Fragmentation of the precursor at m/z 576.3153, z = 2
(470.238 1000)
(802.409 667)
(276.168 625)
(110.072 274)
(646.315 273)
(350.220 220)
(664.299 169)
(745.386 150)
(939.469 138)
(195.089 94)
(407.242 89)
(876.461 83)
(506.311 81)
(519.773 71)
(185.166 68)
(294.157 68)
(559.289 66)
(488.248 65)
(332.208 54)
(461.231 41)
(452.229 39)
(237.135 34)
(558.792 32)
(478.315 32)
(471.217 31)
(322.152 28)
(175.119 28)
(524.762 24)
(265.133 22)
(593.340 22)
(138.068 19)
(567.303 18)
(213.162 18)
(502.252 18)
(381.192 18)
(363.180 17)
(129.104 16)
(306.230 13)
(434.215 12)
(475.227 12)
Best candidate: LVHGVSAPDTR - 0.99
Formula: C49H82N16O16; Theoretical neutral mass: 1150.6095 Da; Matched intensity: 91%; Bond coverage: 9 of 10; Precursor neutral mass: 1150.616 Da
Marked peaks: H immonium (110.072); y1 (175.119); a2 (185.166); int(HG) (195.089); b2 (213.162); int(VH) (237.135); y2 (276.168); int(VHG) (294.157); b3-H2O (332.208); b3 (350.220); int(HGVS) (381.192); b4 (407.242); y9-H2O++ (461.231); y9++ (470.238); y4-NH3 (471.217); a5 (478.315); y4 (488.248); b5 (506.311); y10++ (519.773); y5 (559.289); b6 (593.340); y6 (646.315); y7 (745.386); y8 (802.409); b9 (876.461); y9 (939.469)

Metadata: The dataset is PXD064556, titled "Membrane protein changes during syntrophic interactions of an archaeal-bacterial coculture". Species listed for the study: Nitratidesulfovibrio vulgaris str. Hildenborough and Methanococcus maripaludis S2. Experimental condition: material: whole cells; medium: CCMA medium, anaerobic, 37 °C; time: stationary phase. Protease: trypsin. Data were collected with HCD fragmentation on Orbitrap Exploris 480.